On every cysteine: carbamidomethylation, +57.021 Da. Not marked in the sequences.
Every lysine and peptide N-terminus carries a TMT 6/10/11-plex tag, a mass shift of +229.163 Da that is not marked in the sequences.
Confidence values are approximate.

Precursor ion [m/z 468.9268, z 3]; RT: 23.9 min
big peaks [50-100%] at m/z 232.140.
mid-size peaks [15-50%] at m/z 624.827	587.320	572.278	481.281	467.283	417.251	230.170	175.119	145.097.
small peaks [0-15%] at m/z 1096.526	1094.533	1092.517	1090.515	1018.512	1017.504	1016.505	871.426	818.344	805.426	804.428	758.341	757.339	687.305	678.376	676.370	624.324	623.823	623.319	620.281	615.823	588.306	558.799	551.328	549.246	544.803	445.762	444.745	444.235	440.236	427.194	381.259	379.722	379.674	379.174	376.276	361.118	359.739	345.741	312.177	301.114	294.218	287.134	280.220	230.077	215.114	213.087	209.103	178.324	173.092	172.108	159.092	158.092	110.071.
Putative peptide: KMDGAPDGR
Confidence: near certain, 99%
Mods: only the fixed ones; Monoisotopic mass: 1403.7597 Da; Bond coverage: 7 of 8; From protein: SWI/SNF-related matrix-associated actin-dependent regulator of chromatin subfamily A member 5 (SMARCA5, O60264); Organism: Homo sapiens; Measured neutral mass: 1403.759 Da; Order not fixed by the main ion series: P6-D7
Annotation:
y1-NH3 158.092
y1 175.119
internal PD 213.087
y2-NH3 215.114
cleaved tag 230.170
y2 232.140
b1++ 294.218
b2++ 359.739
b3++ 417.251
y4-NH3 427.194
b4++ 445.762
b5++ 481.281
y6 572.278
b7++ 587.320
y7 687.305
y8 818.344

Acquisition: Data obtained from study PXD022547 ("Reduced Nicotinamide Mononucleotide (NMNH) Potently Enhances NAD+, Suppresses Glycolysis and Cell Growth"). The origin of the sample is Homo sapiens. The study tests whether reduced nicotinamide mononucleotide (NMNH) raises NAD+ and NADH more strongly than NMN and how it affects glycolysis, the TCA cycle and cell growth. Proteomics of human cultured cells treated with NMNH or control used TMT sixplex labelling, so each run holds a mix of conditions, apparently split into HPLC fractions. Experimental condition: material: cultured cells. The digestion used trypsin. MS/MS on Orbitrap Fusion Lumos, fragmentation by HCD.